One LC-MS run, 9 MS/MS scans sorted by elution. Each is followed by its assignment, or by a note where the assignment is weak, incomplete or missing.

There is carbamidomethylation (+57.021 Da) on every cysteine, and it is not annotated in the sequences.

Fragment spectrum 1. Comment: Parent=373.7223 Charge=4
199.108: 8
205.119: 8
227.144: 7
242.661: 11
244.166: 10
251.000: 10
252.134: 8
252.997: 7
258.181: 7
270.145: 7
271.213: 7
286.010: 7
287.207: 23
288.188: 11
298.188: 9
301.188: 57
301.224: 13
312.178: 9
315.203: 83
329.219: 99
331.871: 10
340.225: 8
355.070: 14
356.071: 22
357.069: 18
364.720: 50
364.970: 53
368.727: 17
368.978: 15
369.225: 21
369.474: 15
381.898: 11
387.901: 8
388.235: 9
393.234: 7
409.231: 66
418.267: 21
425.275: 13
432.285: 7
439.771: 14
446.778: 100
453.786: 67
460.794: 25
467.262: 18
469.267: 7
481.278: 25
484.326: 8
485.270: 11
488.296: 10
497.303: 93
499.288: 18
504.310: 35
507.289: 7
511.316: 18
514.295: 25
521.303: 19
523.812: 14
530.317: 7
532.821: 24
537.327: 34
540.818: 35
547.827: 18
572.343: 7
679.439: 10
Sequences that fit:
1. KSAPSTGGVK(+42.05)KPHR: less likely
Peak labels: 312.18 (y2); 409.23 (y3); 205.12 (y3(2+)); 537.33 (y4); 432.29 (y7(2+)); 460.79 (y8(2+)); 511.32 (y9(2+)); 199.11 (b2-NH3); 270.15 (b3-NH3); 369.23 (prec-H2O(4+)); 369.47 (prec-H2O(4+)+i)

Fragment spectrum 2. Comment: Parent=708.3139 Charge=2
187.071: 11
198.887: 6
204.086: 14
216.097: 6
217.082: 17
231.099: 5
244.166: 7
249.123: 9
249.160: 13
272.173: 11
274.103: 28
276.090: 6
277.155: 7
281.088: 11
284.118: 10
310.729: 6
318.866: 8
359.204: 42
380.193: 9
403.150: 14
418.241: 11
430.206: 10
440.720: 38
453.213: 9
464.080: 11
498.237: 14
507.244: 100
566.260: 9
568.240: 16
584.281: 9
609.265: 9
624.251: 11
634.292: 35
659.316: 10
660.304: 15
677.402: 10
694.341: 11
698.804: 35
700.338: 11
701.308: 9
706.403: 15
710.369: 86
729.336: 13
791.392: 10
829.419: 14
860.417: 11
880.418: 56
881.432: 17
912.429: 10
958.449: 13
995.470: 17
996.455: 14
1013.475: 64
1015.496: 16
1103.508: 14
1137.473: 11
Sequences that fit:
1. TDGEPGPQGW(+31.99)SPR: highly likely
Formula: C59H86N18O23 | Calculated monoisotopic mass: 1414.6113 Da | Error: +1.4 ppm | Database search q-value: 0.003 | Protein match: dCTP pyrophosphatase 1 (DCTPP1, Q9H773) | Order not shown by the fragments: T1-D2, P5-G6, P7-Q8, G9-W10, P12-R13
Peak labels: 272.17 (y2); 359.20 (y3); 634.29 (y5); 430.21 (y7(2+)); 1013.48 (y9); 507.24 (y9(2+)); 217.08 (b2); 274.10 (b3); 403.15 (b4); 995.47 (y9-H2O); 996.46 (y9-NH3); 498.24 (y9-H2O(2+)); 380.19 (internal PGPQ)

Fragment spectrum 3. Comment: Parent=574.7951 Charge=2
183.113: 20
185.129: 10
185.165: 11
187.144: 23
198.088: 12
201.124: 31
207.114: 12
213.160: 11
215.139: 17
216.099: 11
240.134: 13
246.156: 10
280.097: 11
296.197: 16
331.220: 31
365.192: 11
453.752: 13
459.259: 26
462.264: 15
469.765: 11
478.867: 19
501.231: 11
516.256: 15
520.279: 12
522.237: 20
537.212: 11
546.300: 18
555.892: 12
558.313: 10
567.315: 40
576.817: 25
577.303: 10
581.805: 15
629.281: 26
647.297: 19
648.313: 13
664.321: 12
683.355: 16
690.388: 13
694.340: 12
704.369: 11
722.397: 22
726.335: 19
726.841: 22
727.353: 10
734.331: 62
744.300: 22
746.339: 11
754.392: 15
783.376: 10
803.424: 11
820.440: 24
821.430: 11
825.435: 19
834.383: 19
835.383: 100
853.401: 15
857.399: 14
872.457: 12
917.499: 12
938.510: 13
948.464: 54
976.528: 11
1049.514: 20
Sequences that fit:
1. VTLTSEE(+14.02)EAR: about even
2. VTLTSEEE(+14.02)AR: about even
3. VTLTSE(+14.02)EEAR: less likely
The fragments leave the site open.
Protein match: L-lactate dehydrogenase A chain (LDHA, P00338)
Peak labels (first sequence): 246.16 (y2); 647.30 (y5); 734.33 (y6); 835.38 (y7); 948.46 (y8); 1049.51 (y9); 201.12 (b2); 501.23 (y4-NH3); 629.28 (y5-H2O); 516.26 (y9-H2O(2+)); 183.11 (b2-H2O); 296.20 (b3-H2O)

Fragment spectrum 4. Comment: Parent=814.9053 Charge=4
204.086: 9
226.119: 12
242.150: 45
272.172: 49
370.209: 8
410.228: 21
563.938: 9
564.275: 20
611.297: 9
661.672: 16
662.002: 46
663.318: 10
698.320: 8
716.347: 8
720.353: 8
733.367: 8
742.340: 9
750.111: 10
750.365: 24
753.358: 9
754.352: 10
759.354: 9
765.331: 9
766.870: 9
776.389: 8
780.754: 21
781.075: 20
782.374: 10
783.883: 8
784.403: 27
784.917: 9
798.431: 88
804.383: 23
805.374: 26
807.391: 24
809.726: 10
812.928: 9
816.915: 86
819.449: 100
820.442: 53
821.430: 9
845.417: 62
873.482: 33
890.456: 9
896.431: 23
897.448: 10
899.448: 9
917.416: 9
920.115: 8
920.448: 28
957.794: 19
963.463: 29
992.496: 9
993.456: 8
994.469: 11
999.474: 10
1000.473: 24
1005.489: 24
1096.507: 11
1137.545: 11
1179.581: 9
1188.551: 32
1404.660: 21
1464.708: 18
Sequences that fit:
1. LQQQASGRPPM(+15.99)DLQPQSSDEQVPLHEAPR selected as M+1: more likely than not
2. LQQQASGRP(+15.99)PMDLQPQSSDEQVPLHEAPR selected as M+1: less likely
The fragments leave the site open.
Protein match: AP-5 complex subunit sigma-1 (AP5S1, Q9NUS5)
Peak labels (first sequence): 272.17 (y2); 819.45 (y7); 410.23 (y7(2+)); 1464.71 (y13); 845.42 (y15(2+)); 920.12 (y25(3+)); 1005.49 (y27(3+)); 242.15 (b2); 370.21 (b3); 663.32 (b12(2+)); 783.88 (b14(2+)); 1096.51 (b20-H2O(2+)); 698.32 (internal PPM(+15.99)DLQ); 920.45 (y25(3+)+i)

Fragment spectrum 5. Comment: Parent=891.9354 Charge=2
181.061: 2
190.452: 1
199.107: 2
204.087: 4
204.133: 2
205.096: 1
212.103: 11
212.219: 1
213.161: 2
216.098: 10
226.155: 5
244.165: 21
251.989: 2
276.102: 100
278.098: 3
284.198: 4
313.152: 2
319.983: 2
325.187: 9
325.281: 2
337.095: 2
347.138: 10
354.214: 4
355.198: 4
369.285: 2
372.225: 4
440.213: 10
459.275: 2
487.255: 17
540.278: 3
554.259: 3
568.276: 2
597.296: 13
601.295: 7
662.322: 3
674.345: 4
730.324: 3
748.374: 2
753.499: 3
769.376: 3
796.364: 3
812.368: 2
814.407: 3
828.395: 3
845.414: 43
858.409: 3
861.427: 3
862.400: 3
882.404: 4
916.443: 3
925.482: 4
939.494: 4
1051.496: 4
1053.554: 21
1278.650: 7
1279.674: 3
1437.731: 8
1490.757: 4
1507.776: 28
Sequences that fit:
1. VLALYNQHNPGASAAPC: more likely than not
Peak labels: 276.10 (y2); 347.14 (y3); 730.32 (y8); 213.16 (b2); 284.20 (b3); 939.49 (b8); 1053.55 (b9); 1278.65 (b12); 1507.78 (b15); 674.35 (b13-H2O(2+)); 1490.76 (b15-NH3); 212.10 (internal NP); 216.10 (internal GAS); 313.15 (internal PGAS)

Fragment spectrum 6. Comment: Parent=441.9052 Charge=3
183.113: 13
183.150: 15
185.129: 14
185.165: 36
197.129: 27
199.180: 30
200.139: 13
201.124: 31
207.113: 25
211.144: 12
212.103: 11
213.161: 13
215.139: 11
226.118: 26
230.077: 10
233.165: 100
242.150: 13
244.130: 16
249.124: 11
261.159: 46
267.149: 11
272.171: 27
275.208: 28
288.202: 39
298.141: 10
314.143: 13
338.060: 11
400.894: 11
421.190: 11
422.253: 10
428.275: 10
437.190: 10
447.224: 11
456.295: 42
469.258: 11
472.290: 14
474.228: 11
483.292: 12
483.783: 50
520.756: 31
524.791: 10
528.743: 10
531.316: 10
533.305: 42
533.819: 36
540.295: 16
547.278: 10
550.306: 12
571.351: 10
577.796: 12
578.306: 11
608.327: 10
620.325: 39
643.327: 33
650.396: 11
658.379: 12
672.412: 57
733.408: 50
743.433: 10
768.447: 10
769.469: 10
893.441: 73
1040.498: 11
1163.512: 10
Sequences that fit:
1. AVLFCLSE(+14.02)DKK: more likely than not
2. AVLFCLSED(+14.02)KK: less likely
The fragments leave the site open.
Protein match: Cofilin-1 (CFL1, P23528)
Peak labels (first sequence): 275.21 (y2); 267.15 (y4(2+)); 620.33 (y5); 733.41 (y6); 893.44 (y7); 447.22 (y7(2+)); 1040.50 (y8); 520.76 (y8(2+))

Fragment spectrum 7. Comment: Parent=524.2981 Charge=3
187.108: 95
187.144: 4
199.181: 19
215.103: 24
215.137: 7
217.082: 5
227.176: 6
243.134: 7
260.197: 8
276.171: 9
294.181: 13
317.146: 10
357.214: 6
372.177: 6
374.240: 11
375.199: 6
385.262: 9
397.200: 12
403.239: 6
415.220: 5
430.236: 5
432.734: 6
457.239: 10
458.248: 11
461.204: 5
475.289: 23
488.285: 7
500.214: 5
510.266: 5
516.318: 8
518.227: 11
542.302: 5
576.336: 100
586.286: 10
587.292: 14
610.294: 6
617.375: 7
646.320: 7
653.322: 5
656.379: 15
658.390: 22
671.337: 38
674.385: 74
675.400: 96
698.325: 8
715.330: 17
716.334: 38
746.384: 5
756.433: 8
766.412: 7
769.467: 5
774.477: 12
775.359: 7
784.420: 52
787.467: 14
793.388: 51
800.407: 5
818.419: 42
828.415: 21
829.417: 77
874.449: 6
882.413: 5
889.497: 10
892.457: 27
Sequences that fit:
1. KQS(+27.99)LGELIGTLNAAK: less likely
2. K(+27.99)QSLGELIGTLNAAK: less likely
The fragments leave the site open.
Peak labels (first sequence): 516.32 (y5); 674.39 (y7); 787.47 (y8); 542.30 (b5); 671.34 (b6); 784.42 (b7); 656.38 (y7-H2O); 769.47 (y8-H2O); 653.32 (b6-H2O); 766.41 (b7-H2O)

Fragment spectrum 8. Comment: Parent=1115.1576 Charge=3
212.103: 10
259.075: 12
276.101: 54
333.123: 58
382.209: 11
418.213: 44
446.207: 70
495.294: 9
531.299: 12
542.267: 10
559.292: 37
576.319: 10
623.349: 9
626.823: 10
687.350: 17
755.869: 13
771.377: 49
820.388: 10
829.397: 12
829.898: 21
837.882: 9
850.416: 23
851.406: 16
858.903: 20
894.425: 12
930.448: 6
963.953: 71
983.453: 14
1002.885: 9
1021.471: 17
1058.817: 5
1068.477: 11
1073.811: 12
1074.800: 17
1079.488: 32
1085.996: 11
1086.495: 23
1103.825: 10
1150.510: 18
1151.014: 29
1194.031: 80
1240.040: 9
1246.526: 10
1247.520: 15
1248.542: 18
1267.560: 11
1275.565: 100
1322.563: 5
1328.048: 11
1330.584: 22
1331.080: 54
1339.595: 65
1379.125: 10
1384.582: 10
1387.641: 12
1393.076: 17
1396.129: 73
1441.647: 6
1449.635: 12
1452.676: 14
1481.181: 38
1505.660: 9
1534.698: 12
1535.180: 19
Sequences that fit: no confident match

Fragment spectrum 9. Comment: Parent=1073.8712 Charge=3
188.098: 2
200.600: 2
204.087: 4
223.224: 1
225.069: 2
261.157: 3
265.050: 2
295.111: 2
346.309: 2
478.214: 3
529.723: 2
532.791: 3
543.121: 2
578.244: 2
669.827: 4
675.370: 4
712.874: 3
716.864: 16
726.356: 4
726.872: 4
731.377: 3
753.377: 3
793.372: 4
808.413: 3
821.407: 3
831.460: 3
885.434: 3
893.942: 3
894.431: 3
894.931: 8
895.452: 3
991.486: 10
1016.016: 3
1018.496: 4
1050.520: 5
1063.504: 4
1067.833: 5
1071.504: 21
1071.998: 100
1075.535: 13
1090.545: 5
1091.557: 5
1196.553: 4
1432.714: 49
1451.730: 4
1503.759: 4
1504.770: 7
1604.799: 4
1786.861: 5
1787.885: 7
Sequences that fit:
1. M(+15.99)FKGPEKDIEFIYTAPSSAVCGVSLDVGGK selected as M+1: highly likely
Formula: C143H224N34O46S2 | Calculated monoisotopic mass: 3217.5675 Da | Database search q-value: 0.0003 | Protein match: Metalloproteinase inhibitor 2 (TIMP2, P16035) | Order not shown by the fragments: M1-F2, K3-F11, P16-V20, G22-V23, S24-V27, G28-K30
Peak labels: 261.16 (y3); 675.37 (y7); 831.46 (y9); 991.49 (y10); 1432.71 (y15); 716.86 (y15(2+)); 1503.76 (y16); 1604.80 (y17); 295.11 (b2); 669.83 (b11(2+)); 1451.73 (b12); 1786.86 (b15); 893.94 (b15(2+)); 885.43 (b15-NH3(2+)); 1504.77 (y16+i)

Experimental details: Source organism: Homo sapiens. Sample conditions: health: colorectal cancer. The peptides come from proteins digested with trypsin. Tandem mass spectra were obtained on Q Exactive by means of HCD fragmentation.